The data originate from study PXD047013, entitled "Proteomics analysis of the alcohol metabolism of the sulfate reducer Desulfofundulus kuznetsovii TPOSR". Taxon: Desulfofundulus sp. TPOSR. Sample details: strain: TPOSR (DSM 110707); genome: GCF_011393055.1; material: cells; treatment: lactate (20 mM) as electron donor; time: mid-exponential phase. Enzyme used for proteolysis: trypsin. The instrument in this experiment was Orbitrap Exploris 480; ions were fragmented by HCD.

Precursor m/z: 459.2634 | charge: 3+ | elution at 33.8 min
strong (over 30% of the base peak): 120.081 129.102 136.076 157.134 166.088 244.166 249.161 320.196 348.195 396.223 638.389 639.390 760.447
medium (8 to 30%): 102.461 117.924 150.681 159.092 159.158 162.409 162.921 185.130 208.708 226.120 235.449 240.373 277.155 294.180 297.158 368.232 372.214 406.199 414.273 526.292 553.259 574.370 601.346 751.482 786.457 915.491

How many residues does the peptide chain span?
12 residues in total.

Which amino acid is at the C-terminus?
Lysine, written K.

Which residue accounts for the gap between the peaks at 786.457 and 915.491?
The gap amounts to 129.034; the matching residue is glutamate (E) at residue mass 129.043.

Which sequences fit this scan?
- AIYIEFPQAVPK [99%]

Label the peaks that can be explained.
y2 (244.166), y4 (414.273), y6 (639.390), y6^2 (320.196), y7 (786.457), y8 (915.491), b2 (185.130), b3 (348.195), y1-18 (129.102), a2 (157.134), PQ internal (226.120), IY-28 internal (249.161), IY internal (277.155), PQA internal (297.158), YIE internal (406.199), immonium F (120.081), immonium Y (136.076)